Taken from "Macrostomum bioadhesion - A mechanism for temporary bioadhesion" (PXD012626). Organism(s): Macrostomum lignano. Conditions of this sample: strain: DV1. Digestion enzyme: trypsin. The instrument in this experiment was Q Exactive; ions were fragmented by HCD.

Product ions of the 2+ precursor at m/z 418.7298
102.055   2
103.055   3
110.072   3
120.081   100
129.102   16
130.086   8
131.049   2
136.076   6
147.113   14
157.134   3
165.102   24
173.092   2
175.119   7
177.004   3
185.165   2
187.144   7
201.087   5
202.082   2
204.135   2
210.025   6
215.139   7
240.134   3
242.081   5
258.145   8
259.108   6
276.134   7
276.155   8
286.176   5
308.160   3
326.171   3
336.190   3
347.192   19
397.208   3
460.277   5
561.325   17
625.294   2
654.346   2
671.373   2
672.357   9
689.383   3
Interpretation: FQTIAEK
Confidence in the match: very high, 99%
Other contenders: -
Mods: none; Elemental formula: C38H61N9O12; Monoisotopic mass: 835.4440 Da; Precursor error: +1.3 ppm; Share of listed intensity explained: 75%; Bond coverage: 6 of 6; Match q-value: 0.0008; Neutral mass: 835.445 Da; Residues whose order the peaks leave open: none
Ions assigned:
imm. F	120.081
y3	347.192
y5	561.325
y1-H2O	129.102
y1	147.113
y6-NH3	672.357
y2-H2O	258.145
y1-NH3	130.086
y2	276.155
int(TI-CO)	187.144
b2	276.134
int(TI)	215.139
b2-NH3	259.108
int(AE)	201.087
int(TIA)	286.176
y4	460.277
y6	689.383
y6-H2O++	336.190
imm. E	102.055
int(AE-CO)	173.092
y6-H2O	671.373